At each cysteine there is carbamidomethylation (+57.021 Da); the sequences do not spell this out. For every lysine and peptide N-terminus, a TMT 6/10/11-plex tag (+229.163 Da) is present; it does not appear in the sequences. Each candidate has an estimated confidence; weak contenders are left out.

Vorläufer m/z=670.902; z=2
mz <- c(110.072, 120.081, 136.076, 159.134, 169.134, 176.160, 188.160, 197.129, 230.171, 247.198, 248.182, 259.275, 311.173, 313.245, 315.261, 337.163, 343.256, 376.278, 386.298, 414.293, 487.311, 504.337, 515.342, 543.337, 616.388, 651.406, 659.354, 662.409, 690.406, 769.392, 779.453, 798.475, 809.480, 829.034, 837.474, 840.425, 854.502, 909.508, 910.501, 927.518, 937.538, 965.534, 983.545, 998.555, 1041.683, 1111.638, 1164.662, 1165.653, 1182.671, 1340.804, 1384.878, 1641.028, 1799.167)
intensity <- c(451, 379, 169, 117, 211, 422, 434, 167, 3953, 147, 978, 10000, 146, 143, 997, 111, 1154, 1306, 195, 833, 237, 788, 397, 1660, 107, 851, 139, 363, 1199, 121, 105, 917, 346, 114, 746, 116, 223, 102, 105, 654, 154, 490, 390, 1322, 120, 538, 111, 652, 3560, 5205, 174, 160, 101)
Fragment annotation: 1340.804 p; 230.171 tag ion; 543.337 b3; 998.555 y6; 376.278 y1; 690.406 b4; 343.256 b1; 315.261 a1; 798.475 y4; 651.406 y3; 414.293 b2; 504.337 y2; 837.474 b5; 927.518 y5; 965.534 b6; 515.342 a3; 120.081 immonium F; 662.409 a4; 809.480 a5; 487.311 y2-NH3; 386.298 a2; 937.538 a6; 909.508 y5-H2O
Possible sequences:
* LAEFFQK	high, 99%
Monoisotopic mass: 1339.7906 Da | Share of listed intensity explained: 54% | Cleavages seen: 6 of 6 | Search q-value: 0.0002 | Protein's organism: Bacillus subtilis | Residues whose order the peaks leave open: none

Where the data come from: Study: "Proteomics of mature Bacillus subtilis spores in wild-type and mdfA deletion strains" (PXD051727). Species of origin: Bacillus subtilis PY79. Experimental condition: strain: PY79; material: mature spores; extract: high pH reversed-phase peptide fraction; fraction: 7. The digesting enzyme was trypsin. Instrument = Orbitrap Fusion.